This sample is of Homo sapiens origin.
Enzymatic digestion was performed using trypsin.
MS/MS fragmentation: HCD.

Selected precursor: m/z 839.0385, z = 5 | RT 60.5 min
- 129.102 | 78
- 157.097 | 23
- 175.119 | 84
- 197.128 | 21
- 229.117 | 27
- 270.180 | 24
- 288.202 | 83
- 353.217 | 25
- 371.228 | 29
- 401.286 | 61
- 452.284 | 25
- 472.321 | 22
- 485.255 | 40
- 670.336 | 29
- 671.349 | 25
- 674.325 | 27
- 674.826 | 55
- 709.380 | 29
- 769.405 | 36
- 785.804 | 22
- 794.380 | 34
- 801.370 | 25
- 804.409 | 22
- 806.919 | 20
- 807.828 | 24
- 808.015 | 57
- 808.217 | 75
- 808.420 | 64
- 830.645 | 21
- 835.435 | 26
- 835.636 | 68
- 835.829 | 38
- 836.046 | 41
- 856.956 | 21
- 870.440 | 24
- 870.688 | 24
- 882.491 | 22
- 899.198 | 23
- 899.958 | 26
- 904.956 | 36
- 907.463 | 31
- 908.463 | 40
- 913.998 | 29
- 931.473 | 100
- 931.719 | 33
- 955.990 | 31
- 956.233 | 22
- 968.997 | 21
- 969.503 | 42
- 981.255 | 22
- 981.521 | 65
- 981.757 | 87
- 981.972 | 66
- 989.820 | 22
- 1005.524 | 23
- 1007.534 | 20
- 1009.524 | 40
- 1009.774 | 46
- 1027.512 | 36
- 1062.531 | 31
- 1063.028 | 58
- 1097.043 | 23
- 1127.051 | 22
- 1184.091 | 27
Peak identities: 709.38 y6 | 969.50 y8 | 485.26 y8^2 | 1062.53 y18^2 | 1127.05 y19^2 | 157.10 b2 | 270.18 b3 | 371.23 b4 | 856.96 b16^2 | 353.22 b4-H2O | 452.28 b5-H2O | 129.10 a2 | 835.44 p-H2O^5 | 835.64 p-NH3^5 | 1063.03 y18^2 isotope
Candidates:
#1 GVITVKDGKTLNDELEIIEGMKFDRGYISPYFINTSK (possible)